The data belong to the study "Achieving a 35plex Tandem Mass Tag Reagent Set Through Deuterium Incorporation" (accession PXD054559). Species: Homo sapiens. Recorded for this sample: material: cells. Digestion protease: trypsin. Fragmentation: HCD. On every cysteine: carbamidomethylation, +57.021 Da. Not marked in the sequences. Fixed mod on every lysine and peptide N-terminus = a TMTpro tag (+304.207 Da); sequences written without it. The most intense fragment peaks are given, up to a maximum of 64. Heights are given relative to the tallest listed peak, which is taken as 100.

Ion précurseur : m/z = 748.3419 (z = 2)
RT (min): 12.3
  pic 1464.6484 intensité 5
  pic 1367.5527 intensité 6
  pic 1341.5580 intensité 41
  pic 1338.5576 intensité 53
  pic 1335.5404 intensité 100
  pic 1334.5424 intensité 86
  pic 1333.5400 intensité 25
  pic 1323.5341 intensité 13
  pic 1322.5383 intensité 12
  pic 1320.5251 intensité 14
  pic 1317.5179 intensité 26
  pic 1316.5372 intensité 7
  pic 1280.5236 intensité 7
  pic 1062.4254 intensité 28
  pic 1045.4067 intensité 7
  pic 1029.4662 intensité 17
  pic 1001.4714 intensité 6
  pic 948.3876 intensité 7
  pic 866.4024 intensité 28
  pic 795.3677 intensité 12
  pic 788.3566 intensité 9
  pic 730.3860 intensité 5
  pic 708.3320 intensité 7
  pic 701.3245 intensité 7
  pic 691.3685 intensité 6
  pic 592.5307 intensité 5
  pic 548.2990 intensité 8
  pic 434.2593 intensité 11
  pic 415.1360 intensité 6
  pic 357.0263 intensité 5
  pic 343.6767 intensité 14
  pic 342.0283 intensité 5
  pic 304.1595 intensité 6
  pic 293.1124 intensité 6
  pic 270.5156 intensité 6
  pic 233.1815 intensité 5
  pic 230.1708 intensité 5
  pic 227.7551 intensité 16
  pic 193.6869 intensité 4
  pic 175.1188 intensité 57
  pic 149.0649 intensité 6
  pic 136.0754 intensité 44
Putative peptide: ENCSAYYER [near certain]
Calculated monoisotopic mass: 1494.6734 Da; Bond coverage: 8 of 8; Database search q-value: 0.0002; Organism: Homo sapiens; Residues the ladder does not order: none
Fragment assignments:
136.0754: Y immonium
175.1188: y1
304.1595: y2
434.2593: b1
548.2990: b2
701.3245: y5
708.3320: b3
788.3566: y6
795.3677: b4
866.4024: b5
948.3876: y7
1001.4714: a6
1029.4662: b6
1045.4067: y8-NH3
1062.4254: y8